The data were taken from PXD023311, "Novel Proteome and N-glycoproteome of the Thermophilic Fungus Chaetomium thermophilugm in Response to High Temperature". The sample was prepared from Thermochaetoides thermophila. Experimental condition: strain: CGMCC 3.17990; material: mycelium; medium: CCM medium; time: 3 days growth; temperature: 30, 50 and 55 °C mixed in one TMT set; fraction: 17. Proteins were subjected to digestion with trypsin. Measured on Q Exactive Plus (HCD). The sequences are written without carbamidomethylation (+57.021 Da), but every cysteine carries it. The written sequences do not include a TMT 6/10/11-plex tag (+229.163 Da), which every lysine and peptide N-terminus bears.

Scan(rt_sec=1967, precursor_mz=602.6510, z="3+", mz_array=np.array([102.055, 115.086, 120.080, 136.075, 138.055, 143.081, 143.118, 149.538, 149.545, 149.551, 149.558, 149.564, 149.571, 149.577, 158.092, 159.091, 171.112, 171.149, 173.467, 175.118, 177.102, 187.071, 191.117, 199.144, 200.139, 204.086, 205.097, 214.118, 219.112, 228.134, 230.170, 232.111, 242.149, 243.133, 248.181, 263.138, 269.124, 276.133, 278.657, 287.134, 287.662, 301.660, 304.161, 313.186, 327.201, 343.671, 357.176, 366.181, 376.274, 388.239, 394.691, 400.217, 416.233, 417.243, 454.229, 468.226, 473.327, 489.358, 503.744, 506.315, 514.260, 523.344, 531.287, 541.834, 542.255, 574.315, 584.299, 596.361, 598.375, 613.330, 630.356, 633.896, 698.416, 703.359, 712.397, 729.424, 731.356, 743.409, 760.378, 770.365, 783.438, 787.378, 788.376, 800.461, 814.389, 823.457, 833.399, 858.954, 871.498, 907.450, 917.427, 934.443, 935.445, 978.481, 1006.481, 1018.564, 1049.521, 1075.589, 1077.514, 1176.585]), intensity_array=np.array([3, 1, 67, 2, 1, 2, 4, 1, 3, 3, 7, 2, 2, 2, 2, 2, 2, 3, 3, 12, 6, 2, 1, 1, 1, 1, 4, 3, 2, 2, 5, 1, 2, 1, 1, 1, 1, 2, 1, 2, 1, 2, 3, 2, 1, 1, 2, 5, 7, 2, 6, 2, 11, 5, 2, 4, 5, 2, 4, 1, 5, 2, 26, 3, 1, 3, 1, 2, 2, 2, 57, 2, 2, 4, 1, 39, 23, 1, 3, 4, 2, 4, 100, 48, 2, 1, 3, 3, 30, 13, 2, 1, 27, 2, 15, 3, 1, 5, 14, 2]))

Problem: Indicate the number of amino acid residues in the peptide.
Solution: Its length is 14 residues.

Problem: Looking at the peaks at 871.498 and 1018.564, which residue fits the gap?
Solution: That is a gap of 147.066, so it matches phenylalanine (F) (residue mass 147.068).

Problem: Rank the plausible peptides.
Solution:
#1 GEWEGFAAVVNLER: 99%

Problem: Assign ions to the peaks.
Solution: immonium E = 102.055, int AA-28 = 115.086, immonium F = 120.080, int AA = 143.081, int AV-28 = 143.118, y1-17 = 158.092, immonium W = 159.091, int AV = 171.112, int VV-28 = 171.149, y1 = 175.118, int GF-28 = 177.102, int EG = 187.071, int FA-28 = 191.117, int VV = 199.144, int NL-28 = 200.139, int GF = 205.097, int VN = 214.118, int FA = 219.112, int NL = 228.134, cleaved tag = 230.170, int AAV = 242.149, int LE = 243.133, int GFA = 276.133, y2-17 = 287.134, y2 = 304.161, int VVN = 313.186, int VNL = 327.201, int NLE = 357.176, a2 = 388.239, y3-17 = 400.217, b2 = 416.233, y3 = 417.243, y4-17 = 514.260, y4 = 531.287, a3 = 574.315, b3-18 = 584.299, y5-17 = 613.330, y5 = 630.356, a4 = 703.359, y6-17 = 712.397, y6 = 729.424, b4 = 731.356, y13(2+) = 760.378, b5-18 = 770.365, y7-17 = 783.438, b5 = 788.376, y7 = 800.461, y8 = 871.498, a6 = 907.450, b6-18 = 917.427, b6 = 935.445, a7 = 978.481, b7 = 1006.481, y9 = 1018.564, a8 = 1049.521, y10 = 1075.589, b8 = 1077.514, b9 = 1176.585

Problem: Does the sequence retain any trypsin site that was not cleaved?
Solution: No.

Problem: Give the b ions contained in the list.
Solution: b2, b4, b5, b6, b7, b8 and b9.